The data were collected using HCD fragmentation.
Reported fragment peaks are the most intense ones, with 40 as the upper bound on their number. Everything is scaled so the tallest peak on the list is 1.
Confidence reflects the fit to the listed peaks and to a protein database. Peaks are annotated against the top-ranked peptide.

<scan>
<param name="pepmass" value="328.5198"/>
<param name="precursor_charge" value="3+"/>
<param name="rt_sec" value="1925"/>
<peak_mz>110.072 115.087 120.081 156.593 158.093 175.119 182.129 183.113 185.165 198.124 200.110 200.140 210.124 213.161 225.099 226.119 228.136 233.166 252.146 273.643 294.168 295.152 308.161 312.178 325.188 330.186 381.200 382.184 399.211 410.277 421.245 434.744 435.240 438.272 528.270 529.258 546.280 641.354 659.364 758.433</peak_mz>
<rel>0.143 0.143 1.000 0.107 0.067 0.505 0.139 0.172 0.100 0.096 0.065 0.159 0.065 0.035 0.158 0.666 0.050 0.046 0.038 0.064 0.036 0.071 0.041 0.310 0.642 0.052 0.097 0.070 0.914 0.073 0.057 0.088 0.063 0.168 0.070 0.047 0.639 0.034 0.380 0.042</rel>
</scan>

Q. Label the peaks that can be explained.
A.
F immonium: 120.08
y3+: 399.21
b2+: 226.12
b3+: 325.19
y4+: 546.28
y1+: 175.12
y5+: 659.36
y2+: 312.18
b4+: 438.27
internal QV-CO: 200.14
internal SH: 225.10
H immonium: 110.07
y2++: 156.59
internal VL-CO: 185.17
y3-H2O+: 381.20
a2+: 198.12
y7-H2O++: 434.74
a4+: 410.28
y2-NH3+: 295.15
y3-NH3+: 382.18
y4-H2O+: 528.27
y1-NH3+: 158.09
y3++: 200.11
y4++: 273.64
y7-NH3++: 435.24
b4-NH3+: 421.25
y5++: 330.19
internal QV: 228.14
y4-NH3+: 529.26
y6+: 758.43
b3-NH3+: 308.16
y2-H2O+: 294.17
internal VL: 213.16
y5-H2O+: 641.35

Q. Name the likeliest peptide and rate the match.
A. PQVLFSHR (high)

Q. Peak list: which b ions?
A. b2, b3 and b4.

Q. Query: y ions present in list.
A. y1, y2, y3, y4, y5 and y6.

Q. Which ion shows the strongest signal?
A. Assignment for m/z 120.081: F immonium, i.e. the immonium ion of phenylalanine.